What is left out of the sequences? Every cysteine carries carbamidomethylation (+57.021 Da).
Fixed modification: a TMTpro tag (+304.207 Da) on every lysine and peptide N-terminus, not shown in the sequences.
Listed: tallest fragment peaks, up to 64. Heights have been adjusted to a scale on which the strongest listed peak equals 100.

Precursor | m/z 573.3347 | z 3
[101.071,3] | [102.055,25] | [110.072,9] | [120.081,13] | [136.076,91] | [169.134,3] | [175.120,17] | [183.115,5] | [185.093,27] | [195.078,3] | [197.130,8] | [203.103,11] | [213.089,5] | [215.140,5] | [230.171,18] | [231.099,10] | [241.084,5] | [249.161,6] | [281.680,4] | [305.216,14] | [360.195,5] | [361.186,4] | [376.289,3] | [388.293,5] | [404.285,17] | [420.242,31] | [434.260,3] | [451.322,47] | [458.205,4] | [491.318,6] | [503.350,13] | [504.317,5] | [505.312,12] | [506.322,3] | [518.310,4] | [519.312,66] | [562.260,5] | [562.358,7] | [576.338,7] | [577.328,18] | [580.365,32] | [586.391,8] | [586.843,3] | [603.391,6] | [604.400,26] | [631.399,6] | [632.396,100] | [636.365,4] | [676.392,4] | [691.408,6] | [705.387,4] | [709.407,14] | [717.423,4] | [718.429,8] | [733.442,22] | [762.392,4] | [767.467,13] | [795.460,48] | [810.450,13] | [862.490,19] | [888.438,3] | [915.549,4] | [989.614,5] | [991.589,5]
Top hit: DVIYLTEEK (prob. 0.99)
Mods: only the fixed ones | Calculated monoisotopic mass: 1716.9795 Da | Mass error: +1.6 ppm | Matched intensity: 64% | Backbone bonds with an ion: 8 of 8 | Protein match: Ubiquitin-protein ligase E3A (Ube3a, O08759) | Protein positions: 119-127 | Protein's organism: Mus musculus | Neutral mass: 1716.982 Da
Matched peaks:
102.055: Imm-E
136.076: Imm-Y
197.130: int(LT-H2O)
203.103: int(TE-CO)
213.089: int(TE-H2O)
215.140: int(LT)
231.099: int(TE)
281.680: y2-H2O^2
305.216: whole tag
420.242: b1
451.322: y1
491.318: a2
519.312: b2
562.358: y2-H2O
580.365: y2
604.400: a3
632.396: b3
709.407: y3
767.467: a4
795.460: b4
810.450: y4
991.589: b6-H2O

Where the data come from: Sample origin: Mus musculus. Conditions of this sample: material: medial prefrontal cortex. The protease here was trypsin. Measured on Orbitrap Fusion Lumos.